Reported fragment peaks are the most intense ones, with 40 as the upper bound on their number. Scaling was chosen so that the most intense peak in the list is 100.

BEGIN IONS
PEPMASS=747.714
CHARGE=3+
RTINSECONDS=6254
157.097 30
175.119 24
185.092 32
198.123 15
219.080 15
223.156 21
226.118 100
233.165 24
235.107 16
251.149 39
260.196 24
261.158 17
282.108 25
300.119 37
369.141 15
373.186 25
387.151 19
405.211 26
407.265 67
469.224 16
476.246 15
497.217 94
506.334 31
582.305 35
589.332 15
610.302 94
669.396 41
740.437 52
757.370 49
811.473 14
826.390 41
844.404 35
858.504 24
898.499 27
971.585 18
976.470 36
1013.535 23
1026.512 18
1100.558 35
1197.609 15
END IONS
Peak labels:
260.196,y2+
407.265,y3+
506.334,y4+
669.396,y5+
740.437,y6+
811.473,y7+
898.499,y8+
1013.535,y9+
1100.558,y10+
1197.609,y11+
497.217,b4+
610.302,b5+
757.370,b6+
844.404,b7+
826.390,b7-H2O+
1026.512,b9-H2O+
219.080,a2+
469.224,a4+
582.305,a5+
157.097,int. SP-CO
185.092,int. SP
223.156,int. IH-CO
233.165,int. LF-CO
235.107,int. FS
251.149,int. IH
261.158,int. LF
282.108,int. PSD-H2O
300.119,int. PSD
387.151,int. SPSD
405.211,int. AAYV
Hits:
- DMIHLFSLSPSDSAAYVFLK [firm]
Chemical formula: C104H157N23O30S; Calculated mass: 2240.1187 Da; Share of listed intensity explained: 78%; Backbone bonds with an ion: 14 of 19; Organism: Priestia megaterium

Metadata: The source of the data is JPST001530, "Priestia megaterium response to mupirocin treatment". Taxon: Priestia megaterium NBRC 15308 = ATCC 14581. Sample conditions: strain: NBRC 15308 (ATCC 14581). Proteolysis was carried out with trypsin. What were the spectra measured on? Q Exactive.